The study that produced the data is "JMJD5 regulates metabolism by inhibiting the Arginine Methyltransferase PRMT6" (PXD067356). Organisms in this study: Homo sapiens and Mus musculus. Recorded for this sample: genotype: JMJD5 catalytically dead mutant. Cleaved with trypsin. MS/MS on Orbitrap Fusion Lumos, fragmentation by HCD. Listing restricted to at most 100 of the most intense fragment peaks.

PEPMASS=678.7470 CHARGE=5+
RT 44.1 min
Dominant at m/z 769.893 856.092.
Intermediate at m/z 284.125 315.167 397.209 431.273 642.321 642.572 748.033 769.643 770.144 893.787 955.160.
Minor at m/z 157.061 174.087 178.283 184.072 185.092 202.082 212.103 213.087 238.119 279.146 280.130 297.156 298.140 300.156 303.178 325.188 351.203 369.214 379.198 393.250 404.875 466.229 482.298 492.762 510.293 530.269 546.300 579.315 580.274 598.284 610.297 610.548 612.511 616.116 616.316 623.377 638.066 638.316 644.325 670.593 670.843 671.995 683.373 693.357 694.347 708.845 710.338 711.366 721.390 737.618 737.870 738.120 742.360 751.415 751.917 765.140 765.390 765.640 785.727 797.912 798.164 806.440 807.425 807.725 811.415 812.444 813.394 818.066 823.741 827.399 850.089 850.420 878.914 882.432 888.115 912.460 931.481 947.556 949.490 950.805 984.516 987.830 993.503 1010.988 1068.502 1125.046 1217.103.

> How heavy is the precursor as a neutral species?
First m/z − 1.00728, then × 5: 3388.699 Da.

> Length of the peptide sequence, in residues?
It contains 29 residues.

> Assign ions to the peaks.
174.087 (a2+) | 184.072 (b2-H2O+) | 185.092 (internal-PD-CO) | 202.082 (b2+) | 212.103 (internal-PN) | 213.087 (internal-PD) | 284.125 (internal-PDA) | 297.156 (b3-H2O+) | 298.140 (b3-NH3+) | 300.156 (internal-DAL) | 315.167 (b3+) | 325.188 (internal-LPN) | 397.209 (internal-LPDA) | 431.273 (y3+) | 510.293 (internal-PDALL) | 530.269 (y8++) | 546.300 (y4+) | 580.274 (b6-H2O+) | 598.284 (b6+) | 644.325 (y10++) | 671.995 (y16+++) | 683.373 (a7+) | 693.357 (b7-H2O+) | 694.347 (b7-NH3+) | 708.845 (y11++) | 710.338 (y17+++) | 711.366 (b7+) | 748.033 (y18+++) | 785.727 (y19+++) | 806.440 (b8-H2O+) | 807.425 (b8-NH3+) | 823.741 (y20+++) | 856.092 (y21+++) | 878.914 (y14++) | 893.787 (y22+++) | 931.481 (y23+++) | 955.160 (y24+++) | 993.503 (y25+++)

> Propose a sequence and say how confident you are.
NSLPDALLPNLLDRTPNEEIDRQNDDQRK
P(correct): 99%
Competing matches: none

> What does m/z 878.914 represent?
The peak at m/z 878.914 is assigned to y14++, which represents the last 14 residues (PNEEIDRQNDDQRK), charge 2+.

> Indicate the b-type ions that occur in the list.
b2, b3, b6 and b7.

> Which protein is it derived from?
Dedicator of cytokinesis protein 7 (DOCK7, Q96N67, Homo sapiens), residues 200 to 228.